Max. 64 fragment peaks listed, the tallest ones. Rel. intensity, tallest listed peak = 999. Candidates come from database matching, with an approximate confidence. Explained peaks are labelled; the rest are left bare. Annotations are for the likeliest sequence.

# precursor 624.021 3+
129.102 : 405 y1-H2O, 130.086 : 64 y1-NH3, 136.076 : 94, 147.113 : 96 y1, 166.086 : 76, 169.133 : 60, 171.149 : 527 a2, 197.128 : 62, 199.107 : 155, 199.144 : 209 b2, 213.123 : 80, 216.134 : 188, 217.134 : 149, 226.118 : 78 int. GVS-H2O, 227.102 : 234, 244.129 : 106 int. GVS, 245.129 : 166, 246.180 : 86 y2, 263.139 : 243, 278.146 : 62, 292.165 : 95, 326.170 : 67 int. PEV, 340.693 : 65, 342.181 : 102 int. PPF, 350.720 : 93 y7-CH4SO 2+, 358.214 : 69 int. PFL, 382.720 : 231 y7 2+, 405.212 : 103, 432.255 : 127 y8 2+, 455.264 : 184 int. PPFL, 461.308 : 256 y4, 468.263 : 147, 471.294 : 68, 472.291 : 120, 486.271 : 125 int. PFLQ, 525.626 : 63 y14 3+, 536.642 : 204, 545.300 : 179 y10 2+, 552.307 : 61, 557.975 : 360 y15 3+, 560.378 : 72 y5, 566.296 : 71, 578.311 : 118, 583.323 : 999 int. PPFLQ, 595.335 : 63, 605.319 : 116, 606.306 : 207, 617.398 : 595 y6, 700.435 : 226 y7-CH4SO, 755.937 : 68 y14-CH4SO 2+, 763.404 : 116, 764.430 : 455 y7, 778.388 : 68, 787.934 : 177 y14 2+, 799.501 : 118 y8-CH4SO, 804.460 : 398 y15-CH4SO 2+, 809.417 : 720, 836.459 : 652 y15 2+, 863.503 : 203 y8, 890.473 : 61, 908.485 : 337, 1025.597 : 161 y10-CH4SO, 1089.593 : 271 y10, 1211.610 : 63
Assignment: VVPPFLQPEVM(ox)GVSKVK (confidence 99%)
Elemental formula: C87H144N20O23S; Monoisotopic mass: 1869.0434 Da; Bond coverage: 10 of 16; Specificity: one end was not made by the enzyme; Order not fixed by the main ion series: P4-Q7, P8-E9, S14-K15

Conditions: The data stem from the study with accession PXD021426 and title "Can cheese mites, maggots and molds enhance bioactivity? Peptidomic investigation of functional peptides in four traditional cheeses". Organisms in this study: Bos taurus and Ovis aries. The study profiles naturally occurring peptides in four traditional cheeses (two hard, two soft) to identify known bioactive sequences and compare proteolysis between the rind and the interior of each cheese. The rind and interior of each cheese were extracted separately in duplicate and analysed by peptidomics. Recorded for this sample: material: cheese; extract: water extract, Folch upper phase, C18 SPE peptides. The enzyme used for digestion was trypsin. MS/MS acquired on Q Exactive.